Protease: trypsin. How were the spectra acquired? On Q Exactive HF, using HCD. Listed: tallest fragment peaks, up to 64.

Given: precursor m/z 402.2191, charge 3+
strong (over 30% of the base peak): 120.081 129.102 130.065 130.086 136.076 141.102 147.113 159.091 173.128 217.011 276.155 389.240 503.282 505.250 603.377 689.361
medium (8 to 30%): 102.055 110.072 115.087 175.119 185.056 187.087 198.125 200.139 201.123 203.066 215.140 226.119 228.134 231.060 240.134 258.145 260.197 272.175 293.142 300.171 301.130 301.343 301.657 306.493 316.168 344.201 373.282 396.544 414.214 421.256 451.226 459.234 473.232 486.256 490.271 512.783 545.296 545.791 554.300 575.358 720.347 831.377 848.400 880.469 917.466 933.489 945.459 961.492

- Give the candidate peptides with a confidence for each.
  #1 PQVDRYWLK	99%

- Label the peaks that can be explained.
  y1-H2O (129.10); y1-NH3 (130.09); imm Y (136.08); y1 (147.11); imm W (159.09); a2 (198.13); b2 (226.12); y2 (260.20); prec-NH3+++ (396.54); b7++ (473.23); y7++ (490.27); y8-H2O++ (545.30); y8-NH3++ (545.79); y8++ (554.30); y6 (880.47); a7 (917.47); b7 (945.46)